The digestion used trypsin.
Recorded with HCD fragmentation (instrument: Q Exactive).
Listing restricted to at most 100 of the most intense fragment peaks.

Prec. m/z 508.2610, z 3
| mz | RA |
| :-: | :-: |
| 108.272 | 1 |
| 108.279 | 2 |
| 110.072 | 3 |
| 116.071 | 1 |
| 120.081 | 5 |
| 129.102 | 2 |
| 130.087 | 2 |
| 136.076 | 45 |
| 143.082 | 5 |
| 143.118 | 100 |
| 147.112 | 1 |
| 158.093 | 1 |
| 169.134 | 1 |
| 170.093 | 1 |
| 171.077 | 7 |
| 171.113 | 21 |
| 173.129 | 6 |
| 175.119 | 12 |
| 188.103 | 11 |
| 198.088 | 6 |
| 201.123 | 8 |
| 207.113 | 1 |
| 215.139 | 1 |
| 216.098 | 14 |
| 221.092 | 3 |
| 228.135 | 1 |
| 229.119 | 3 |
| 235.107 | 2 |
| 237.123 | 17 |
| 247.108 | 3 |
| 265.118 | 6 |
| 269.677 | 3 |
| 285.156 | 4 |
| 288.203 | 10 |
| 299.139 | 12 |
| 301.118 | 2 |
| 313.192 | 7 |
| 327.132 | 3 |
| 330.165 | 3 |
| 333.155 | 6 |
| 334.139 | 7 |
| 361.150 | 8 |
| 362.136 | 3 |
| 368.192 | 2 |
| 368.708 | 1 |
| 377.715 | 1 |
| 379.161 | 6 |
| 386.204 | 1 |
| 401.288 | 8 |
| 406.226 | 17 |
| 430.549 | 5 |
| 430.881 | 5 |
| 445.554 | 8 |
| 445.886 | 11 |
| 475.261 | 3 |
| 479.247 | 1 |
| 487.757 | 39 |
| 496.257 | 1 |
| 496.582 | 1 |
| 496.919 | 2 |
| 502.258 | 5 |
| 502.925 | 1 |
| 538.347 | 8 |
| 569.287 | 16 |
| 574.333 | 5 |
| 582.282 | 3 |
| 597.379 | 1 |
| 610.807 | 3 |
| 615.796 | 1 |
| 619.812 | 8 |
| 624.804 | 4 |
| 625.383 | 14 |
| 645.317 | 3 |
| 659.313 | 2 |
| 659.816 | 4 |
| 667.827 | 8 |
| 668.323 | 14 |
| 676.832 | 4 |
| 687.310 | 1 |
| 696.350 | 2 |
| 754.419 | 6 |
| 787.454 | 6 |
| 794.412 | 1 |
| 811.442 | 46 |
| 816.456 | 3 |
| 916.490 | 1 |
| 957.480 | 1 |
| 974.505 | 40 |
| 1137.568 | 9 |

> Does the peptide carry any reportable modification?
No, nothing to report.

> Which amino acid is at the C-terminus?
R, arginine.

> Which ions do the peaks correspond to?
175.119 y1; 288.203 y2; 401.288 y3; 538.347 y4; 269.677 y4^2+; 625.383 y5; 313.192 y5^2+; 754.419 y6; 377.715 y6^2+; 811.442 y7; 406.226 y7^2+; 974.505 y8; 487.757 y8^2+; 1137.568 y9; 569.287 y9^2+; 619.812 y10^2+; 676.832 y11^2+; 171.113 b2; 285.156 b3; 386.204 b4; 158.093 y1-NH3; 368.708 y6-H2O^2+; 794.412 y7-NH3; 957.480 y8-NH3; 479.247 y8-NH3^2+; 610.807 y10-H2O^2+; 667.827 y11-H2O^2+; 668.323 y11-NH3^2+; 368.192 b4-H2O; 143.118 a2; 502.258 p-H2O^3+; 188.103 int NT-CO; 198.088 int NT-H2O; 216.098 int NT; 221.092 int YG; 228.135 int LN; 237.123 int TY-CO; 247.108 int TY-H2O; 265.118 int TY; 299.139 int YY-CO; 327.132 int YY; 361.150 int NTY-H2O; 379.161 int NTY; 110.072 immonium H; 136.076 immonium Y

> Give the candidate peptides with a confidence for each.
GLNTYYGESHILR
Confidence: near certain, 99%
Close rivals: none found

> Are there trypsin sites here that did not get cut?
Missed cleavages: none.

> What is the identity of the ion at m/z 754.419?
m/z 754.419 = y6; the last 6 residues (ESHILR), charge 1+.

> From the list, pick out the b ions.
b2, b3 and b4.